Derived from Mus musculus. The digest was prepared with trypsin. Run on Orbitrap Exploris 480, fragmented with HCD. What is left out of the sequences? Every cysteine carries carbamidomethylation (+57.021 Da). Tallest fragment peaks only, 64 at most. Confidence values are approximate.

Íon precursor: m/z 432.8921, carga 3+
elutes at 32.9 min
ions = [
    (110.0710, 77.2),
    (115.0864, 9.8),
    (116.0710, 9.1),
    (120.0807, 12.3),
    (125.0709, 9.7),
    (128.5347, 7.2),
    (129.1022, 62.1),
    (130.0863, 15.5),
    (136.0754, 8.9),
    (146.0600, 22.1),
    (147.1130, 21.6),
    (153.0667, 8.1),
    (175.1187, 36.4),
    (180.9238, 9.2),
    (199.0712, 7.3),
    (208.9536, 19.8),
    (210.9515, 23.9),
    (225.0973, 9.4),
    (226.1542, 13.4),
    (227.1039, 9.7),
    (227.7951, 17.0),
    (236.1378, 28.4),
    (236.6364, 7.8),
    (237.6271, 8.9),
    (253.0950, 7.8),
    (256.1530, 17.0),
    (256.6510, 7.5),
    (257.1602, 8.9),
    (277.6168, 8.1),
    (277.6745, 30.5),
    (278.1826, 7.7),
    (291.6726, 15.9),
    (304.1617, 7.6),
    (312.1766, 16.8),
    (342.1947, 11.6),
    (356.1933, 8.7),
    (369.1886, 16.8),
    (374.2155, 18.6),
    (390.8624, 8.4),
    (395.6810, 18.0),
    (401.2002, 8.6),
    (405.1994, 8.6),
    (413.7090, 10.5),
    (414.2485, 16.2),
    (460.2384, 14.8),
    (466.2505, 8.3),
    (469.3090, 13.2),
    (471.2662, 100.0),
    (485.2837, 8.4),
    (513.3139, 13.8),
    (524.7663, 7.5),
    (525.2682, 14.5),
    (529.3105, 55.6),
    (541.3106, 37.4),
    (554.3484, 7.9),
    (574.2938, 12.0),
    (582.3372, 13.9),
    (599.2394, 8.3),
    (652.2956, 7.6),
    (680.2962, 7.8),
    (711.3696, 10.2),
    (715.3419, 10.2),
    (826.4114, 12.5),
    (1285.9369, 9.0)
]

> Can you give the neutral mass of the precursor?
That works out to 1295.654 Da: (m/z − 1.00728) × 3.

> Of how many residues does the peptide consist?
Peptide length = 11 residues.

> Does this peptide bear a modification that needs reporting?
No.

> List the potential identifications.
RKEPAEDPAQR
Assignment confidence: 99%
Other contenders: n/a

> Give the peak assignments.
175.1187 y(1) | 236.1378 y(4)(2+) | 256.1530 b(4)(2+) | 291.6726 b(5)(2+) | 356.1933 b(6)(2+) | 374.2155 y(3) | 405.1994 b(7)-NH3(2+) | 413.7090 b(7)(2+) | 414.2485 b(3) | 471.2662 y(4) | 582.3372 b(5) | 711.3696 b(6) | 715.3419 y(6) | 826.4114 b(7)

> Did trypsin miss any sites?
The peptide has 2, after R1 and K2.